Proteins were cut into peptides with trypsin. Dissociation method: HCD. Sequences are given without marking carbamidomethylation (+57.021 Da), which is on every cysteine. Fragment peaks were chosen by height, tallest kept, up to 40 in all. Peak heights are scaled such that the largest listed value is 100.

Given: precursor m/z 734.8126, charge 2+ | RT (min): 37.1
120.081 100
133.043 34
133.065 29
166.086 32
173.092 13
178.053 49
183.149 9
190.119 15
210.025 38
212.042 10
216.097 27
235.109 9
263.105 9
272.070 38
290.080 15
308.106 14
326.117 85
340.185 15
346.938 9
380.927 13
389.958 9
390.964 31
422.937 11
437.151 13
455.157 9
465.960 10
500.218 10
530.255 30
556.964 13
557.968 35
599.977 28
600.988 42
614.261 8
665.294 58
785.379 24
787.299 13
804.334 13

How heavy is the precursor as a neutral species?
1467.611 Da, which is the difference m/z − 1.00728 multiplied by 2.

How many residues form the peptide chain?
It contains 12 residues.

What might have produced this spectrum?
{"TNTNVNCPIECF": "near certain"}

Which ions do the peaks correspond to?
120.081 F immonium, 133.043 C(cam) immonium, 166.086 y1, 216.097 b2, 272.070 internal EC-H2O, 290.080 internal EC, 308.106 y2-H2O, 326.117 y2, 340.185 internal PIE, 437.151 y3-H2O, 455.157 y3, 500.218 internal CPIE, 530.255 b5, 665.294 y5, 787.299 b7-NH3, 804.334 b7